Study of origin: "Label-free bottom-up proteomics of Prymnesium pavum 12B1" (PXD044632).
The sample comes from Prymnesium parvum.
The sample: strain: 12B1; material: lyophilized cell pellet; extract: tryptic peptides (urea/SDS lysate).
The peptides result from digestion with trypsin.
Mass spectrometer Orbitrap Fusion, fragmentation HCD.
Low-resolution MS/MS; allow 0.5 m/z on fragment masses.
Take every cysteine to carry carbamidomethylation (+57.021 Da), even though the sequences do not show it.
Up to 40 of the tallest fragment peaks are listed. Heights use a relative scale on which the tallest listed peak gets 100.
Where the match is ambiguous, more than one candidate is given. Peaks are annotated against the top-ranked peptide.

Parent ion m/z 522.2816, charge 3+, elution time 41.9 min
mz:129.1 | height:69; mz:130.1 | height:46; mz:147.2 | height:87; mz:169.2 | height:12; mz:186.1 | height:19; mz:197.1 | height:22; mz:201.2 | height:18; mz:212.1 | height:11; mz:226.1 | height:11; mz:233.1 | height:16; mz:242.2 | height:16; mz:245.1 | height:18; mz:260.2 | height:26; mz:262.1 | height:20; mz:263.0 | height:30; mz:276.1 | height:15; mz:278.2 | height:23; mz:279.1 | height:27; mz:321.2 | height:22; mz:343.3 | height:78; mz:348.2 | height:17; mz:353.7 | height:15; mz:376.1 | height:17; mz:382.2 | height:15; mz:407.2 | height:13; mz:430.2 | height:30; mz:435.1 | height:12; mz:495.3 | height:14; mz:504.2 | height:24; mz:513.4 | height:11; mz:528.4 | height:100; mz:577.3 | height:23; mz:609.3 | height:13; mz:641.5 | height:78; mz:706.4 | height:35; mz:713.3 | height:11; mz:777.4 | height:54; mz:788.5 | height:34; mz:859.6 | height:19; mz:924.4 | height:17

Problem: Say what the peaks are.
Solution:
y5 528.4
y1 147.2
y6 641.5
y3 343.3
y1-H2O 129.1
b7 777.4
b6 706.4
y7 788.5
y8 2+ 430.2
b5 577.3
y6 2+ 321.2
y8 859.6
b8 924.4
b6 2+ 353.7
b2 276.1
y9 2+ 495.3

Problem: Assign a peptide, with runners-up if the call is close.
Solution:
- M[Oxidation]KETAEAFLGKPVK, firm

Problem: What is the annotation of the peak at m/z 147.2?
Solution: You are looking at y1 at m/z 147.2, which corresponds to the last residue (K), charge 1+.